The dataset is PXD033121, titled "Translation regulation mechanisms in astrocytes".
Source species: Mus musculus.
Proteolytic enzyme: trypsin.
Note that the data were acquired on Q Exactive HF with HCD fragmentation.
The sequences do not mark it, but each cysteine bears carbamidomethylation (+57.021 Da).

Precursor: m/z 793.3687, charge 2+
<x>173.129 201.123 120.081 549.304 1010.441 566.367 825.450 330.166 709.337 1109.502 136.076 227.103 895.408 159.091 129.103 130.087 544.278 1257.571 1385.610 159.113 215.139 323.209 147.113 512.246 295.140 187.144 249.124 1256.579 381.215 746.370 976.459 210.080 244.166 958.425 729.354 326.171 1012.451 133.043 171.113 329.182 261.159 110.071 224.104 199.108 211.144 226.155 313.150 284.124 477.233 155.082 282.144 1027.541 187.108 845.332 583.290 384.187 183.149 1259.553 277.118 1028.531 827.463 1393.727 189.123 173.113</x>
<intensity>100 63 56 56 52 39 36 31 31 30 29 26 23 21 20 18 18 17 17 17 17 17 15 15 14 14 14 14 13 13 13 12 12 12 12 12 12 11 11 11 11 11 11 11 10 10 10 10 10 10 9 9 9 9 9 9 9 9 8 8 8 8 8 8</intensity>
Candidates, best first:
  SIQ(deam)FVDWCPTGFK (secure, 99%)
Mods: deamidation on Q3
Formula: C74H104N16O21S
Explained intensity: 51%
Fragment annotation: 147.113 = y1 | 549.304 = y5 | 709.337 = y6 | 895.408 = y7 | 1010.441 = y8 | 1109.502 = y9 | 1256.579 = y10 | 1385.610 = y11 | 201.123 = b2 | 330.166 = b3 | 477.233 = b4 | 129.103 = y1-H2O | 130.087 = y1-NH3 | 173.129 = a2 | 171.113 = PT-CO internal | 199.108 = PT internal | 249.124 = Q(deam)F-CO internal | 277.118 = Q(deam)F internal | 120.081 = F immonium | 133.043 = C(cam) immonium | 159.091 = W immonium